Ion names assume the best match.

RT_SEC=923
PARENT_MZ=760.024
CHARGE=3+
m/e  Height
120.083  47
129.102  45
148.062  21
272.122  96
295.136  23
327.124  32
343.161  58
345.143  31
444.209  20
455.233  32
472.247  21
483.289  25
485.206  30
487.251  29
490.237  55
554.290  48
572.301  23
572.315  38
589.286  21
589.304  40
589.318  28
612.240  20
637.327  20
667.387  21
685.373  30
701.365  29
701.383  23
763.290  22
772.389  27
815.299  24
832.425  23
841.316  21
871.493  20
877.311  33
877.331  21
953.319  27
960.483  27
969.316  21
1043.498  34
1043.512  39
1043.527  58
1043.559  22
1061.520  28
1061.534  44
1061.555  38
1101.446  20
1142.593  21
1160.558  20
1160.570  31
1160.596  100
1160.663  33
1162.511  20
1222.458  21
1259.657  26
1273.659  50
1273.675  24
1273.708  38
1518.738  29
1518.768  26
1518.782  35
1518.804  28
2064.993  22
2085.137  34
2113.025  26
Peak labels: imm F (120.083), y1 (148.062), b3 (272.122), b4 (343.161), DQT internal (345.143), DQTV internal (444.209), b5 (490.237), b6 (589.304), b13²⁺ (701.365), y7 (763.290), b8 (832.425), y8 (877.331), b9 (960.483), b10-H2O (1043.512), b10 (1061.520), y10-NH3 (1101.446), b11-H2O (1142.593), b11 (1160.596), b12 (1273.675), b20-H2O (2113.025)
Best hit: GDVAFVKDQTVIQNTDGNNNE
Confidence: 0.99
Alternatives: none found
Modifications: none
Formula: C94H148N28O38
Monoisotopic mass: 2277.0509 Da
Backbone bonds with an ion: 12 of 20
Precursor neutral mass: 2277.050 Da
Residues whose order the peaks leave open: G1-V3, K7-D8, T15-N20

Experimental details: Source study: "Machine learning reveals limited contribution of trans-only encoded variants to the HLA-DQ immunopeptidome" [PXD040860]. The biological material was derived from Homo sapiens. The sample: run type: fraction series; strain: IHW09090; material: HLA-homozygous B lymphoblastoid cells; medium: RPMI with 15% fetal bovine serum and sodium pyruvate; extract: HLA-DQ-bound peptides (SPVL3 antibody affinity eluate); fraction: RP-HPLC fraction 19. Keep in mind that nobody digested this sample with a protease before measuring it. Instrument = TripleTOF 5600.